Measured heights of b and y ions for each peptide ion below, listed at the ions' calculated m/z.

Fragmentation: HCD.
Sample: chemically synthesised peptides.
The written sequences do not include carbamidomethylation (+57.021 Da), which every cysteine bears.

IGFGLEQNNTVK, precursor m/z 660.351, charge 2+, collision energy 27
• 147.113 → 17 = y1
• 171.113 → 20 = b2
• 246.181 → 9 = y2
• 318.181 → 16 = b3
• 375.203 → 32 = b4
• 416.712 → 3 = y7^2+
• 461.272 → 10 = y4
• 473.254 → 8 = y8^2+
• 488.287 → 9 = b5
• 501.764 → 7 = y9^2+
• 575.299 → 83 = y10^2+
• 603.809 → 25 = y11^2+
• 617.329 → 5 = b6
• 703.373 → 45 = y6
• 745.388 → 3 = b7
• 832.416 → 100 = y7
• 859.431 → 2 = b8
• 945.500 → 29 = y8
• 973.474 → 2 = b9
• 1002.521 → 88 = y9
• 1074.521 → 2 = b10
• 1149.590 → 13 = y10
• 1173.590 → 3 = b11
• 1206.611 → 34 = y11

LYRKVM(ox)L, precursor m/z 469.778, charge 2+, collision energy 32
• 132.102 → 12 = y1
• 277.155 → 4 = b2
• 279.137 → 15 = y2
• 330.713 → 12 = b5^2+
• 378.206 → 1 = y3
• 404.231 → 14 = b6^2+
• 413.236 → 100 = y6^2+
• 433.256 → 8 = b3
• 506.301 → 4 = y4
• 561.351 → 32 = b4
• 660.419 → 40 = b5
• 662.402 → 14 = y5
• 807.455 → 7 = b6
• 825.465 → 22 = y6

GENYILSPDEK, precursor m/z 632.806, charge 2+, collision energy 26
• 147.113 → 3 = y1
• 187.071 → 20 = b2
• 276.155 → 11 = y2
• 301.114 → 35 = b3
• 464.178 → 29 = b4
• 488.235 → 41 = y4
• 539.774 → 2 = y9^2+
• 575.267 → 70 = y5
• 577.262 → 15 = b5
• 688.351 → 100 = y6
• 690.346 → 6 = b6
• 777.378 → 2 = b7
• 801.435 → 60 = y7
• 964.499 → 15 = y8
• 1078.542 → 9 = y9

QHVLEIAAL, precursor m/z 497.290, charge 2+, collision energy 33
• 132.102 → 100 = y1
• 203.139 → 77 = y2
• 266.125 → 26 = b2
• 274.176 → 4 = y3
• 304.164 → 6 = b5^2+
• 360.706 → 4 = b6^2+
• 365.193 → 43 = b3
• 396.224 → 5 = b7^2+
• 433.261 → 5 = y8^2+
• 478.277 → 14 = b4
• 607.320 → 93 = b5
• 720.404 → 92 = b6
• 791.441 → 58 = b7
• 862.478 → 16 = b8

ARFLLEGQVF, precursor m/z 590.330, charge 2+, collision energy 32
• 166.086 → 29 = y1
• 228.146 → 2 = b2
• 265.155 → 16 = y2
• 365.716 → 3 = b6^2+
• 375.214 → 2 = b3
• 394.227 → 4 = b7^2+
• 458.256 → 2 = b8^2+
• 488.298 → 10 = b4
• 507.790 → 2 = b9^2+
• 601.382 → 21 = b5
• 730.425 → 37 = b6
• 787.446 → 15 = b7
• 915.505 → 100 = b8
• 1014.573 → 14 = b9

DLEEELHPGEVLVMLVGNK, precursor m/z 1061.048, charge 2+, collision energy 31
• 147.113 → 12 = y1
• 229.118 → 12 = b2
• 261.156 → 11 = y2
• 318.177 → 47 = y3
• 358.161 → 11 = b3
• 417.246 → 26 = y4
• 487.203 → 13 = b4
• 530.330 → 16 = y5
• 616.246 → 41 = b5
• 624.791 → 10 = b11^2+
• 628.358 → 4 = y12^2+
• 661.370 → 26 = y6
• 681.333 → 14 = b12^2+
• 696.887 → 12 = y13^2+
• 729.330 → 26 = b6
• 730.867 → 12 = b13^2+
• 760.439 → 7 = y7
• 796.387 → 5 = b14^2+
• 817.950 → 4 = y15^2+
• 852.929 → 4 = b15^2+
• 866.389 → 53 = b7
• 882.472 → 7 = y16^2+
• 1003.535 → 9 = y18^2+
• 1101.634 → 4 = y10
• 1149.506 → 8 = b10
• 1158.655 → 13 = y11
• 1248.574 → 16 = b11
• 1255.708 → 100 = y12
• 1361.658 → 19 = b12
• 1392.767 → 18 = y13
• 1460.727 → 22 = b13
• 1505.851 → 4 = y14
• 1591.767 → 19 = b14
• 1803.920 → 8 = b16

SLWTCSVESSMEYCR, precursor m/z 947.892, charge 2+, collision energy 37
• 175.119 → 49 = y1
• 201.123 → 22 = b2
• 335.150 → 20 = y2
• 387.203 → 9 = b3
• 488.250 → 7 = b4
• 498.213 → 42 = y3
• 627.255 → 17 = y4
• 758.296 → 19 = y5
• 845.328 → 38 = y6
• 932.360 → 100 = y7
• 1061.403 → 97 = y8
• 1160.471 → 44 = y9
• 1247.503 → 61 = y10
• 1407.534 → 37 = y11
• 1508.581 → 34 = y12

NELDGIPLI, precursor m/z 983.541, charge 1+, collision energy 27
• 244.093 → 36 = b2
• 245.186 → 6 = y2
• 342.239 → 100 = y3
• 357.177 → 32 = b3
• 455.323 → 4 = y4
• 472.204 → 18 = b4
• 529.225 → 86 = b5
• 642.309 → 51 = b6
• 739.362 → 4 = b7
• 852.446 → 4 = b8

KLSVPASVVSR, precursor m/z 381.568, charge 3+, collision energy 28
• 175.119 → 20 = y1
• 181.113 → 4 = y3^2+
• 230.648 → 4 = y4^2+
• 242.186 → 2 = b2
• 262.151 → 30 = y2
• 263.173 → 8 = b5^2+
• 329.218 → 2 = b3
• 358.208 → 7 = y7^2+
• 361.219 → 100 = y3
• 428.287 → 82 = b4
• 460.288 → 31 = y4
• 547.320 → 68 = y5
• 596.377 → 16 = b6
• 618.357 → 17 = y6
• 683.409 → 17 = b7
• 715.410 → 1 = y7
• 782.477 → 1 = b8

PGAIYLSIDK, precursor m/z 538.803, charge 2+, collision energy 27
• 147.113 → 82 = y1
• 155.081 → 40 = b2
• 226.119 → 57 = b3
• 262.140 → 22 = y2
• 339.203 → 36 = b4
• 462.256 → 38 = y4
• 502.266 → 19 = b5
• 575.340 → 21 = y5
• 738.403 → 100 = y6
• 851.487 → 36 = y7
• 922.524 → 35 = y8
• 930.493 → 33 = b9
• 979.546 → 90 = y9

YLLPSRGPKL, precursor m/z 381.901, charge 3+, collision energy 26
• 132.102 → 3 = y1
• 277.155 → 14 = b2
• 377.732 → 100 = y7^2+
• 434.274 → 49 = y8^2+
• 490.816 → 7 = y9^2+
• 657.404 → 7 = y6
• 754.457 → 31 = y7

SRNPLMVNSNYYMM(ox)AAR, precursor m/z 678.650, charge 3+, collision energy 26
• 175.119 → 25 = y1
• 244.140 → 5 = b2
• 246.156 → 5 = y2
• 317.193 → 15 = y3
• 350.184 → 5 = b6^2+
• 379.670 → 8 = y6^2+
• 399.718 → 5 = b7^2+
• 461.202 → 18 = y7^2+
• 464.229 → 20 = y4
• 500.256 → 18 = b9^2+
• 557.277 → 8 = b10^2+
• 568.320 → 55 = b5
• 595.269 → 83 = y5
• 638.809 → 40 = b11^2+
• 699.361 → 90 = b6
• 758.332 → 100 = y6
• 798.429 → 60 = b7
• 912.472 → 30 = b8
• 921.396 → 38 = y7
• 999.504 → 15 = b9
• 1035.439 → 25 = y8
• 1113.547 → 70 = b10
• 1122.471 → 18 = y9
• 1236.514 → 18 = y10